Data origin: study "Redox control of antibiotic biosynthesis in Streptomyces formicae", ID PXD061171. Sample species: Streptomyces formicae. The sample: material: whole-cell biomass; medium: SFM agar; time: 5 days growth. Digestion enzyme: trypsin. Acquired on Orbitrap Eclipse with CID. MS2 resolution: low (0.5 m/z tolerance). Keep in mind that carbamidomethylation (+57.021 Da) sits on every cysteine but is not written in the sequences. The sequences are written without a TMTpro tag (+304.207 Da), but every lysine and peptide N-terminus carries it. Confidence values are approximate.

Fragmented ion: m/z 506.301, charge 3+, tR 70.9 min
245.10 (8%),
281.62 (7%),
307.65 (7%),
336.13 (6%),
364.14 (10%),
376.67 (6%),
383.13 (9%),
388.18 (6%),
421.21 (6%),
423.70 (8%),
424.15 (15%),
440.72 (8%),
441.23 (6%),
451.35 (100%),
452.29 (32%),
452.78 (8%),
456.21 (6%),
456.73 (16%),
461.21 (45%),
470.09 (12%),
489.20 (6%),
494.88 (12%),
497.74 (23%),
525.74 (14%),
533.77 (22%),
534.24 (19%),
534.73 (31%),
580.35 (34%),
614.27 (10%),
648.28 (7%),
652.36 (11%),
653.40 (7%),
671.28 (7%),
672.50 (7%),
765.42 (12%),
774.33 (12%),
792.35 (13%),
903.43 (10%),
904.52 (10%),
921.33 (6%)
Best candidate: LLDEAGYK [highly likely]
Formula: C57[13C]14H115N11[15N]4O20 | Monoisotopic mass: 1515.8794 Da | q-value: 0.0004 | Species: Streptomyces formicae | Observed mass: 1515.881 Da | Residues whose order the peaks leave open: L1-E4
Assignments: y1 451.35 | b7^2 533.77 | b5^2 424.15 | b6 903.43 | y2 614.27 | y3 671.28 | y2^2 307.65 | y3^2 336.13 | b4^2 388.18